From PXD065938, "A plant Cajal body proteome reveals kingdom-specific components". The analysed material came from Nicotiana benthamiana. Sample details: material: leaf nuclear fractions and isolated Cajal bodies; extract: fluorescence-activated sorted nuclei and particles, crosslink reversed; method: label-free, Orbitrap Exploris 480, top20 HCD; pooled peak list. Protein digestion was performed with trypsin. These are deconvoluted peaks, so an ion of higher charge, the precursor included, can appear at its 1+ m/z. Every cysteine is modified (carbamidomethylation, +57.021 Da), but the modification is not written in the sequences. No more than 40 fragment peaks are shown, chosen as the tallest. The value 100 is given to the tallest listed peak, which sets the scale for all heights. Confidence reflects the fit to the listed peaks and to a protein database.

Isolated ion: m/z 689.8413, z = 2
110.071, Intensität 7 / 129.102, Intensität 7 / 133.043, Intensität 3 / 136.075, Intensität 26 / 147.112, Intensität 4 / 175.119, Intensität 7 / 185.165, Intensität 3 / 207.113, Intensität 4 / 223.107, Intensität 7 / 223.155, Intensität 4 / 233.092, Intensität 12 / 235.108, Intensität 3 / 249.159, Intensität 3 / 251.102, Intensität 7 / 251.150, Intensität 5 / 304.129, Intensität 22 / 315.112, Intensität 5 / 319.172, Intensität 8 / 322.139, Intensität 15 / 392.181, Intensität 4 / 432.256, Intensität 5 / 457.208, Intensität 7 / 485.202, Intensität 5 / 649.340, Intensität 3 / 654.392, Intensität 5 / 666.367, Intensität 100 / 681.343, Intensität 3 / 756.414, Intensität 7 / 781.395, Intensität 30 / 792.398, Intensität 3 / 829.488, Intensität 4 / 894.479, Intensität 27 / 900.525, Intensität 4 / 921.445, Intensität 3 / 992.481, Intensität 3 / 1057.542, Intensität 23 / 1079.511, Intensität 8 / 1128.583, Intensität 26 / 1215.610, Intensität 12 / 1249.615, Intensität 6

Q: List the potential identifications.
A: YSAYLDPHLSGR
Chance of being right: 0.99

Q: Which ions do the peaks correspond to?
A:
110.071	Imm-H
136.075	Imm-Y
175.119	y1
207.113	AY-CO internal
223.107	a2
223.155	HL-CO internal
233.092	b2-H2O
235.108	AY internal
251.102	b2
251.150	HL internal
304.129	b3-H2O
319.172	y3
322.139	b3
392.181	YLD internal
432.256	y4
457.208	a4
485.202	b4
649.340	y6-NH3
666.367	y6
781.395	y7
894.479	y8
1057.542	y9
1128.583	y10
1215.610	y11